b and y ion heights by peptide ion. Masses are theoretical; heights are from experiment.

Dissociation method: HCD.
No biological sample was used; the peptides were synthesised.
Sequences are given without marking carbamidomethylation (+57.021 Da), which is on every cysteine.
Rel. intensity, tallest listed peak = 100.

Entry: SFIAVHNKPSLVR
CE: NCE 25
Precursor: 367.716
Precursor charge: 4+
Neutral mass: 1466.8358
175.119[4][y1] 235.108[10][b2] 274.187[3][y2] 286.182[13][y5^2]
317.523[16][y8^3] 348.192[1][b3] 350.229[2][y6^2] 350.545[20][y9^3]
374.224[31][y10^3] 387.271[4][y3] 407.251[9][y7^2] 411.919[68][y11^3]
460.942[8][y12^3] 474.303[10][y4] 475.780[65][y8^2] 525.314[39][y9^2]
560.833[100][y10^2] 571.356[37][y5] 617.375[8][y11^2] 699.451[7][y6]
813.494[15][y7] 950.553[2][y8]

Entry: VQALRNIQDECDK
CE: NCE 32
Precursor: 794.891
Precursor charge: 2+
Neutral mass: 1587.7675
147.113[35][y1] 228.134[44][b2] 262.140[44][y2] 299.171[20][b3]
422.170[62][y3] 551.213[57][y4] 568.357[14][b5] 666.240[34][y5]
681.328[15][y11^2] 682.399[12][b6] 745.357[17][y12^2] 923.542[54][b8]
1021.425[9][y8] 1038.569[100][b9] 1167.612[62][b10] 1177.527[9][y9]
1290.611[13][y10] 1327.642[19][b11] 1361.648[24][y11] 1442.669[40][b12]

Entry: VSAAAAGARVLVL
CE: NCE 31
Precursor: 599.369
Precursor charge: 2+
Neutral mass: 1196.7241
132.102[22][y1] 187.108[19][b2] 231.170[27][y2] 258.145[26][b3]
329.182[19][b4] 378.212[24][b9^2] 400.219[16][b5] 427.746[15][b10^2]
470.801[4][y10^2] 471.256[5][b6] 484.288[5][b11^2] 599.424[6][y5]
670.461[12][y6] 727.482[88][y7] 755.416[11][b9] 798.520[100][y8]
854.484[25][b10] 869.557[77][y9] 940.594[36][y10] 967.568[47][b11]
1011.631[21][y11] 1066.637[12][b12] 1098.663[11][y12]

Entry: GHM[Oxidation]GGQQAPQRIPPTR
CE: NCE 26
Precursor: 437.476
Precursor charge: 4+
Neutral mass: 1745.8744
175.119[3][y1] 292.616[9][b6^2] 322.194[6][y8^3] 342.123[2][b3]
356.645[6][b7^2] 373.219[4][y3] 392.164[4][b8^2] 434.262[2][y7^2]
456.166[4][b5] 470.272[10][y4] 482.788[100][y8^2] 518.307[24][y9^2]
582.336[21][y10^2] 583.356[4][y5] 584.225[7][b6] 712.283[4][b7]

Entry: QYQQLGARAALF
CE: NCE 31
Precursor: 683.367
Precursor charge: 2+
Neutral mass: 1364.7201
166.086[17][y1] 279.170[24][y2] 292.129[27][b2] 420.188[23][b3]
473.249[13][b8^2] 508.767[21][b9^2] 544.286[15][b10^2] 548.246[9][b4]
577.346[17][y5] 619.338[5][y11^2] 648.383[8][y6] 661.330[11][b5]
705.404[100][y7] 818.488[74][y8] 945.490[6][b8] 946.547[60][y9]
1016.527[7][b9] 1087.564[33][b10] 1200.648[5][b11]

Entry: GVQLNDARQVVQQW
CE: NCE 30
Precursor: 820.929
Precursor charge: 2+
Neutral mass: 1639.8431
157.097[16][b2] 205.097[49][y1] 285.156[65][b3] 333.156[43][y2]
398.240[8][b4] 427.728[2][b8^2] 461.214[13][y3] 491.757[20][b9^2]
512.283[3][b5] 541.291[17][b10^2] 560.283[4][y4] 590.825[7][b11^2]
627.310[2][b6] 654.855[5][b12^2] 698.347[3][b7] 718.884[10][b13^2]
854.448[12][b8] 943.511[7][y7] 982.506[19][b9] 1014.548[13][y8]
1081.575[55][b10] 1129.575[13][y9] 1180.643[100][b11] 1243.618[27][y10]
1308.702[67][b12] 1356.702[18][y11] 1436.760[7][b13]

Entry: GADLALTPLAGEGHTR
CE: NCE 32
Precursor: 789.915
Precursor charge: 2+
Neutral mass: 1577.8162
129.066[2][b2] 175.119[8][y1] 244.093[17][b3] 276.167[2][y2]
357.177[11][b4] 428.214[16][b5] 469.246[6][y9^2] 470.247[9][y4]
519.770[4][y10^2] 541.298[4][b6] 599.290[1][y5] 642.346[4][b7]
656.311[8][y6] 727.348[9][y7] 840.432[4][y8] 937.485[100][y9]
1038.533[40][y10] 1151.617[28][y11] 1222.654[11][y12]

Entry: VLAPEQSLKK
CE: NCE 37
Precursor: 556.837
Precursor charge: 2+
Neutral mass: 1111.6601
147.113[10][y1] 213.160[100][b2] 275.208[9][y2] 284.197[9][b3]
388.292[4][y3] 415.243[68][y7^2] 450.761[13][y8^2] 475.324[11][y4]
603.382[13][y5] 732.425[14][y6] 829.478[53][y7] 900.515[34][y8]
1013.599[4][y9]

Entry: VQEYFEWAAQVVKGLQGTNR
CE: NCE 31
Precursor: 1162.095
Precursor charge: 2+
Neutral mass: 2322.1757
175.119[14][y1] 228.134[35][b2] 289.162[6][y2] 357.177[54][b3]
390.210[5][y3] 447.231[25][y4] 520.240[21][b4] 575.290[27][y5]
635.865[3][y12^2] 667.309[15][b5] 671.383[7][y13^2] 688.374[10][y6]
745.395[100][y7] 764.423[17][y14^2] 796.351[24][b6] 828.944[13][y15^2]
873.490[75][y8] 902.479[14][y16^2] 972.559[70][y9] 982.430[15][b7]
984.010[19][y17^2] 1048.532[19][y18^2] 1053.468[18][b8] 1071.627[37][y10]
1112.561[8][y19^2] 1124.505[13][b9] 1199.686[43][y11] 1252.563[8][b10]
1270.723[70][y12] 1341.760[64][y13] 1351.632[7][b11] 1527.839[30][y14]
1656.882[12][y15] 1803.950[2][y16]

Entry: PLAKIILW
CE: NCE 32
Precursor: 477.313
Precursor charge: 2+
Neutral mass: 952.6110
205.097[100][y1] 211.144[35][b2] 282.181[25][b3] 318.181[26][y2]
410.276[39][b4] 523.360[62][b5] 636.444[81][b6] 749.528[48][b7]

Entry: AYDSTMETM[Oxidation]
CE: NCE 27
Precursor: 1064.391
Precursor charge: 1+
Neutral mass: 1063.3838
166.053[30][y1] 235.108[11][b2] 267.101[100][y2] 350.135[39][b3]
396.144[27][y3] 437.167[13][b4] 527.184[47][y4] 538.214[26][b5]
628.232[17][y5] 669.255[26][b6] 715.264[9][y6] 798.297[35][b7]
830.291[7][y7] 899.345[16][b8]

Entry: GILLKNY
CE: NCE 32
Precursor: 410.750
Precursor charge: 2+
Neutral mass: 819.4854
171.113[45][b2] 182.081[90][y1] 284.197[40][b3] 296.124[35][y2]
325.697[10][y5^2] 424.219[100][y3] 537.303[95][y4] 639.419[10][b6]
650.387[15][y5]